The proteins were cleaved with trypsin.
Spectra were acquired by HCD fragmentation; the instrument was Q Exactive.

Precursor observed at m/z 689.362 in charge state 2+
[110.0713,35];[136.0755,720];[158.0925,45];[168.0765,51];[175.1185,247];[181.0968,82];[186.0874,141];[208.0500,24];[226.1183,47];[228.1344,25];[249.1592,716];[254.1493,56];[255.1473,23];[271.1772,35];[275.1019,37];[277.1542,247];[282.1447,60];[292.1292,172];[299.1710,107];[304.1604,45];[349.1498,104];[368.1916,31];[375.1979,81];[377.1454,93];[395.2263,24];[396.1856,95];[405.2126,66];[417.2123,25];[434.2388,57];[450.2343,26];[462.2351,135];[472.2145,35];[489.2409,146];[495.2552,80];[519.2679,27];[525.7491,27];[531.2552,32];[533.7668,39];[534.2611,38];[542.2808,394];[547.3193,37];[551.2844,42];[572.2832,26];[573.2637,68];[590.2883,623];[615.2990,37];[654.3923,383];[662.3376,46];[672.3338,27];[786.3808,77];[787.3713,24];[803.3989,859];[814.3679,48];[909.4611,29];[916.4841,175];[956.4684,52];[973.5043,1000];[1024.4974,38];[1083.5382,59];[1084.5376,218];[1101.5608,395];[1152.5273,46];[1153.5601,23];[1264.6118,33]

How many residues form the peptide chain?
12 residues in total.

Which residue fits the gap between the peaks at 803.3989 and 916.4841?
It works out to 113.0852, which fits leucine or isoleucine (L/I) (residue mass 113.0841).

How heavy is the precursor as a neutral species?
Subtract 1.00728 from the m/z and multiply the result by 2: 1376.709 Da.

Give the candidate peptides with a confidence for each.
LYQGINVTNAER
P(correct): 0.99

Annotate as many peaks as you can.
136.0755 is immonium Y; 158.0925 is y1-NH3+; 175.1185 is y1+; 186.0874 is int QG; 228.1344 is int IN; 249.1592 is a2+; 277.1542 is b2+; 292.1292 is int YQ; 299.1710 is int QGI; 304.1604 is y2+; 349.1498 is int YQG; 375.1979 is y3+; 405.2126 is b3+; 434.2388 is a4+; 450.2343 is y8-NH3++; 462.2351 is b4+; 472.2145 is y4-NH3+; 489.2409 is y4+; 542.2808 is y10-H2O++; 551.2844 is y10++; 572.2832 is y5-H2O+; 573.2637 is y5-NH3+; 590.2883 is y5+; 672.3338 is b6-NH3+; 803.3989 is y7+; 916.4841 is y8+; 973.5043 is y9+; 1084.5376 is y10-NH3+; 1101.5608 is y10+

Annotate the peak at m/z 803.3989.
Assignment for m/z 803.3989: y7+, i.e. the last 7 residues (NVTNAER), charge 1+.